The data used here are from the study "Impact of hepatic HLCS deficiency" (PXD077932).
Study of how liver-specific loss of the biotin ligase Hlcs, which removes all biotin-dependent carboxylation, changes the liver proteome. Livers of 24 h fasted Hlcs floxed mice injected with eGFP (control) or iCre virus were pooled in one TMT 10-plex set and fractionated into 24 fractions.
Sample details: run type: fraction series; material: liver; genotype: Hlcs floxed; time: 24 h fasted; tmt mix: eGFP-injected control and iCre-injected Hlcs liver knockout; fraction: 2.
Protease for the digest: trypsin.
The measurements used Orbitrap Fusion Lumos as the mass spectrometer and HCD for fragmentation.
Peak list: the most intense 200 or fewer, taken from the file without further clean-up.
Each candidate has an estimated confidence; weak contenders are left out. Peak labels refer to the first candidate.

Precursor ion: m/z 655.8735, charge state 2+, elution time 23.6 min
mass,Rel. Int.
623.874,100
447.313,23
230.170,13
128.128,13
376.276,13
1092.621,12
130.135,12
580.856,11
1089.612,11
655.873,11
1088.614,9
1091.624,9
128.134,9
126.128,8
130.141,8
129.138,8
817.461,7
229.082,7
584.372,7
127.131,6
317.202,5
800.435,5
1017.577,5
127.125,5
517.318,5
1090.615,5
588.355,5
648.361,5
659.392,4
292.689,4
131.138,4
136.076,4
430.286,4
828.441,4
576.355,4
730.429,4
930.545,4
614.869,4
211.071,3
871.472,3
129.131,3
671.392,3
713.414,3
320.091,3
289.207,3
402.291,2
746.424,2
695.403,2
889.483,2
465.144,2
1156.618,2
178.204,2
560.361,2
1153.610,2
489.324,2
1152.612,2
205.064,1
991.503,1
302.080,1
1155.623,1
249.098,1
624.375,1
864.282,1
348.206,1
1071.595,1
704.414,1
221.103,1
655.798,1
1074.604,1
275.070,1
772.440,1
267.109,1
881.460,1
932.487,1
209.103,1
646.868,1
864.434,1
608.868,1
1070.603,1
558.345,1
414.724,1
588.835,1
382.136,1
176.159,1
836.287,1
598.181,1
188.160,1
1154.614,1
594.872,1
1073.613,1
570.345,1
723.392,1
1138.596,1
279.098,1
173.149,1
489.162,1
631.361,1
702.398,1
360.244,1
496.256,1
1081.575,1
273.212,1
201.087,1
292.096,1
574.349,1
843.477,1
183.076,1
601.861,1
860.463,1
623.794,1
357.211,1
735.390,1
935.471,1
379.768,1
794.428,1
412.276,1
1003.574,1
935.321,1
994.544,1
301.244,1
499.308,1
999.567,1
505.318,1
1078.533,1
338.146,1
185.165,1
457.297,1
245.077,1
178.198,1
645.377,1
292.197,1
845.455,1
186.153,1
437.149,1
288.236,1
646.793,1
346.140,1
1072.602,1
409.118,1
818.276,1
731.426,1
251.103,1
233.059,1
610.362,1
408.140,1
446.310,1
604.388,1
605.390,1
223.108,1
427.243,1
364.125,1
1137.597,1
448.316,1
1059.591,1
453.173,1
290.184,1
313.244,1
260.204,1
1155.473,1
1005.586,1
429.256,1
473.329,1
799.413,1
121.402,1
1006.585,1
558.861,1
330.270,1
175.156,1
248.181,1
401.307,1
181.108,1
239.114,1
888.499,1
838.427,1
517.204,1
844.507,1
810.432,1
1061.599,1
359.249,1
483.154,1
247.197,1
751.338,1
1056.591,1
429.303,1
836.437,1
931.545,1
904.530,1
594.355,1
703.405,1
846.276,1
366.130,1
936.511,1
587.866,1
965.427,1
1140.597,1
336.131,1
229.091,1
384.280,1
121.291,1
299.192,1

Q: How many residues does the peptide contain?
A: The peptide has 8 residues.

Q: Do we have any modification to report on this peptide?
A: Yes. Modification list: a TMT 6/10/11-plex tag on the N-terminus, oxidation on M5 and a TMT 6/10/11-plex tag on K8.

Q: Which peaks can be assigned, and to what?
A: 376.276 y1, 447.313 y2, 576.355 y3, 723.392 y4, 794.428 y5, 881.460 y6, 994.544 y7, 317.202 b1, 430.286 b2, 517.318 b3, 588.355 b4, 735.390 b5, 864.434 b6, 935.471 b7, 359.249 y1-NH3, 429.303 y2-H2O, 558.345 y3-H2O, 659.392 y4-CH4SO, 730.429 y5-CH4SO, 817.461 y6-CH4SO, 930.545 y7-CH4SO, 412.276 b2-H2O, 499.308 b3-H2O, 570.345 b4-H2O, 671.392 b5-CH4SO, 800.435 b6-CH4SO, 871.472 b7-CH4SO, 289.207 a1, 402.291 a2, 489.324 a3, 560.361 a4, 836.437 a6, 623.874 precursor-CH4SO++, 646.868 precursor-H2O++, 655.873 precursor++, 230.170 cleaved tag, 126.128 reporter ion, 127.125 reporter ion, 127.131 reporter ion, 128.128 reporter ion, 128.134 reporter ion, 129.131 reporter ion, 129.138 reporter ion, 130.135 reporter ion, 130.141 reporter ion, 131.138 reporter ion, 448.316 y2 isotope, 624.375 precursor-CH4SO++ isotope, 731.426 y5-CH4SO isotope, 931.545 y7-CH4SO isotope

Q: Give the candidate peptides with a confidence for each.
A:
1. (tmt)-SLSAM(ox)EAK(tmt)	secure

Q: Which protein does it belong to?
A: Alanine--tRNA ligase, cytoplasmic (Aars1, Q8BGQ7), residues 773 to 780.

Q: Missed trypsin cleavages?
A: None present.

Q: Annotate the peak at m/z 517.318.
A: That peak, m/z 517.318, is b3: the first 3 residues (SLS), charge 1+.

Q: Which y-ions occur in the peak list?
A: y1, y2, y3, y4, y5, y6 and y7.